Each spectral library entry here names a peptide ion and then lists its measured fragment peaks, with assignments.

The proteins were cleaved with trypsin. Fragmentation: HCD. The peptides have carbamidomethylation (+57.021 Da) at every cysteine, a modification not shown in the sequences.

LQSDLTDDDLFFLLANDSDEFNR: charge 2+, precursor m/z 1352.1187
199.142 25
201.123 18
211.144 21
213.159 71
216.097 18 internal QS
225.123 30 b2-NH3
242.150 53 b2
256.166 39
269.160 25
270.181 30
272.135 22 y2-NH3
310.214 18
312.228 28
331.125 23 internal QSD
333.177 26
355.233 34
369.251 39
403.236 19
436.228 34 y3
444.206 24 b4
445.199 23
468.317 19
469.324 21
560.218 26
565.270 79 y4
767.331 100 y6
882.369 32 y7
927.413 20
996.402 26 y8
1067.431 55 y9
1180.531 48 y10
1293.610 36 y11
1440.679 38 y12
1587.726 47 y13
1588.758 24
1700.830 30 y14
How sure: 99%

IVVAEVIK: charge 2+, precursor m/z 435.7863
69.071 4
70.066 22
72.081 28 Imm-V
74.061 2
83.061 1
84.045 6 Imm-E-H2O
84.081 9 Imm-K-NH3
86.097 100 Imm-L/I
87.056 3
88.040 4
89.060 1
91.055 1
98.097 2
98.985 1
100.112 17
101.071 1
102.055 6 Imm-E
110.072 25
112.087 3
114.092 2
115.087 2
116.071 2
119.049 2
120.081 24
127.087 1
129.102 8 y1-H2O
129.582 6
130.086 3 y1-NH3
136.076 24
143.118 3 internal VA-CO
147.113 8 y1
158.092 2
159.113 9
166.061 2
169.133 3
171.113 7 internal VA
171.149 2 internal VV-CO
175.119 14
183.112 2
185.165 29 a2
187.108 1
197.128 2
199.144 2 internal VV
201.084 3
201.124 3 internal EV-CO
213.160 8 b2
223.108 1
229.118 2 internal EV
251.150 2
255.145 3
260.197 6 y2
272.161 1
288.203 2
300.155 17 internal VAE
359.203 1
359.265 3 y3
371.229 4
385.220 1
399.224 8 internal VVAE
413.240 1 internal AEVI
488.313 1 y4
559.347 3 y5
658.414 6 y6
743.442 3
How sure: 99%

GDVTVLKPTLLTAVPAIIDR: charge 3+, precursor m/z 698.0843
147.112 7
155.081 5 internal TA-H2O
155.117 5
157.132 5 internal AI-CO
158.092 7 y1-NH3
159.075 6
159.091 8
169.097 42 internal PA
169.133 5 internal VP-CO
171.112 4 internal AV
173.091 7 internal TA
173.128 26 internal VT-CO
175.118 72 y1
181.096 6 internal PT-H2O
183.112 10 internal VT-H2O
183.148 5
185.093 4
185.128 8 internal AI
185.164 4
186.122 5
187.144 5 internal TL-CO
188.070 6
197.128 11 internal VP
199.107 6 internal PT
199.180 6
201.123 23 internal VT
205.097 5
211.143 4
215.138 7 internal TL
242.186 6 internal LK
268.164 7 internal AVP
272.124 10 b3
273.120 6 y2-NH3
277.154 5
282.180 28 internal PAI
290.145 5 y2
294.182 9 y5^2+
312.191 7 internal PTL
342.704 10 y6^2+
355.160 27 b4-H2O
367.269 4
373.171 12 b4
386.203 7 y3-NH3
395.268 4
403.230 7 y3
425.275 6 internal PTLL
440.288 4 internal LKPT
454.229 16 b5-H2O
472.241 8 b5
516.313 12 y4
553.370 7
567.311 4 b6-H2O
585.325 6 b6
587.350 18 y5
636.402 9
667.377 6 y6-NH3
684.402 100 y6
749.492 7
783.470 12 y7
854.511 12 y8
911.518 7 b9
955.551 12 y9
1024.601 12 b10
1186.690 5
How sure: 99%

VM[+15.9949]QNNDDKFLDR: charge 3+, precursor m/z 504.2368
110.072 34
112.087 10 Imm-R-NH3
115.087 7
116.071 7
119.050 6
120.081 41 Imm-F
127.087 29
129.066 8
129.102 74
130.086 12
136.076 100
143.118 7
147.113 14
155.082 8
155.118 6
158.092 12 y1-NH3
165.069 8
166.063 8
166.086 45
167.056 7
167.094 6
173.092 10
173.128 15
175.119 63 y1
181.061 7
183.113 11 b2-CH4SO
195.075 5
197.128 8
201.087 6
201.123 6
212.103 6
216.099 6
225.098 6
226.082 9
226.118 8
232.140 8
238.119 20
247.108 6 b2
253.093 5
283.104 6
290.146 8 y2
299.062 8
299.139 17
300.062 10
331.211 6
346.183 24
351.166 6
363.140 11
381.151 22
403.230 18 y3
444.293 6
461.210 9
480.210 19
547.258 9
548.242 20
550.299 28 y4
551.256 9
590.327 13
595.283 14
638.352 9
678.394 10 y5
679.300 7
702.318 7
793.421 6 y6
How sure: 99%

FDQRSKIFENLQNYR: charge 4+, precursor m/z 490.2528
136.076 71 Imm-Y
141.102 9
143.118 20
147.112 24
155.081 10
157.133 9
158.092 24 y1-NH3
159.092 13
173.092 26
173.128 12
175.119 100 y1
181.061 8
183.077 13
183.113 11
183.149 31
185.164 9
187.144 15
201.086 20
201.124 12
206.093 11
211.144 18
217.098 9
226.082 9
226.117 9
233.165 24 internal IF-CO
235.104 12
244.130 11
249.123 22 internal FE-CO
250.118 19
261.159 14 internal IF
262.139 9
263.103 14 b2
263.141 16
268.165 9
277.118 21 internal FE
296.161 14
299.688 9
317.184 8
321.155 19 y2-NH3
338.182 31 y2
358.215 8
377.187 10
388.229 14
389.227 12
391.162 8 b3
423.223 15
429.235 9 b7-H2O^2+
435.199 23 y3-NH3
452.225 76 y3
500.295 11 internal QRSK
501.314 17
536.306 10
546.232 8
547.261 8 b4
562.275 11 y4-H2O
563.257 52 y4-NH3
580.284 52 y4
581.278 16
598.368 48
633.370 12
651.319 10
762.393 10 b6
780.432 8
875.477 9 b7
How sure: 99%